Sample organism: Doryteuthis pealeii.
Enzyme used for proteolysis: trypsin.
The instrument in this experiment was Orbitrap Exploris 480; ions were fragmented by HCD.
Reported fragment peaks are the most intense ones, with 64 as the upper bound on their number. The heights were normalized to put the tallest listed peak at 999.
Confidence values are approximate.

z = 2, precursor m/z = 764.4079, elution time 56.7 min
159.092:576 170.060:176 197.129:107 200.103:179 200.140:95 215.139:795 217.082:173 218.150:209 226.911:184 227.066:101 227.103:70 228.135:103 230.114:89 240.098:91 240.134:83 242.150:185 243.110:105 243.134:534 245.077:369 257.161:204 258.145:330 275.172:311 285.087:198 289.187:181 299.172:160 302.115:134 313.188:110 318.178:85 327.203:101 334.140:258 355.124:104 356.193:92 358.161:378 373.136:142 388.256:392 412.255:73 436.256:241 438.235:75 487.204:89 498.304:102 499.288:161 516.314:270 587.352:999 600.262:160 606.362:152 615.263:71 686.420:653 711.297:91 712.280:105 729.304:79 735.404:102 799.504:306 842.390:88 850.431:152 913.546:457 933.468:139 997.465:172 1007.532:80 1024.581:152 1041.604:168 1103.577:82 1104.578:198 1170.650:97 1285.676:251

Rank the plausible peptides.
LEDEQNLVAQLQK
Confidence: high

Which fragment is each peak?
ion	m/z
internal AQ	200.10
internal NL-CO	200.14
a2	215.14
internal ED-CO	217.08
internal ED-H2O	227.07
internal NL	228.14
internal QL	242.15
internal QN	243.11
b2	243.13
internal ED	245.08
y2-H2O	257.16
y2-NH3	258.15
y2	275.17
internal VAQ	299.17
internal AQL	313.19
internal NLV	327.20
internal DEQ-H2O	355.12
internal QNL	356.19
b3	358.16
internal DEQ	373.14
y3	388.26
internal LVAQ	412.26
b4	487.20
y4-H2O	498.30
y4-NH3	499.29
y4	516.31
y5	587.35
b5	615.26
y6	686.42
b6-H2O	711.30
b6-NH3	712.28
b6	729.30
y7	799.50
b7	842.39
y8	913.55
y9-NH3	1024.58
y9	1041.60
y10	1170.65
y11	1285.68